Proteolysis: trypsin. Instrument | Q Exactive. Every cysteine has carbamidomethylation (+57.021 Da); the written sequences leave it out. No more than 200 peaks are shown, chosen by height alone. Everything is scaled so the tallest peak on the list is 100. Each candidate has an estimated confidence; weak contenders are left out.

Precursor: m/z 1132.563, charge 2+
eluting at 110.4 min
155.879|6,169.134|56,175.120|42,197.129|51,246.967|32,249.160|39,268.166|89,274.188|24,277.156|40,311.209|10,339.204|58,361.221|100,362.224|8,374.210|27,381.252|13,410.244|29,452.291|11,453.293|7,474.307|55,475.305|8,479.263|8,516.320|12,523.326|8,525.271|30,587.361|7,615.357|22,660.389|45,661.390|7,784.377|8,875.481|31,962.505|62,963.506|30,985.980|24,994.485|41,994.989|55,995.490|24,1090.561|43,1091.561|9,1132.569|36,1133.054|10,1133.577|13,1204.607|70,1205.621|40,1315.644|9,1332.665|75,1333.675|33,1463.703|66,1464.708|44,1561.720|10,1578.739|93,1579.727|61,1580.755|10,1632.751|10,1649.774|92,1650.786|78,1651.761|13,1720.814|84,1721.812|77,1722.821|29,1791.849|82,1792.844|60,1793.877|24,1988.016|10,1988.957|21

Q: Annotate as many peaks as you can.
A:
  175.120 y1
  274.188 y2
  361.221 y3
  474.307 y4
  660.389 y5
  875.481 y7
  962.505 y8
  1090.561 y9
  1204.607 y10
  1332.665 y11
  1463.703 y12
  1578.739 y13
  1649.774 y14
  1720.814 y15
  1791.849 y16
  994.485 y18(2+)
  277.156 b2
  374.210 b3
  615.357 b6
  1315.644 y11-17
  1561.720 y13-17
  1632.751 y14-17
  985.980 y18-17(2+)
  249.160 a2
  587.361 a6
  1132.569 p(2+)
  169.134 internal-PV-28
  197.129 internal-PV
  268.166 internal-PVA
  339.204 internal-PVAA
  410.244 internal-PVAAA
  525.271 internal-PVAAAD
  362.224 y3 isotope
  661.390 y5 isotope
  963.506 y8 isotope
  994.989 y18(2+) isotope
  995.490 y18(2+) 2nd isotope
  1091.561 y9 isotope
  1333.675 y11 isotope
  1464.708 y12 isotope
  1650.786 y14 isotope
  1721.812 y15 isotope
  1722.821 y15 2nd isotope
  1792.844 y16 isotope

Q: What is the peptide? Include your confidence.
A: LYPVAAADMQNQSSQWLSVR [confident, 99%]

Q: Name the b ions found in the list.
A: b2, b3 and b6.

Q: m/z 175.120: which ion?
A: The identity of the m/z 175.120 peak is y1: the last residue (R), charge 1+.

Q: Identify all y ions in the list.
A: y1, y2, y3, y4, y5, y7, y8, y9, y10, y11, y12, y13, y14, y15, y16 and y18.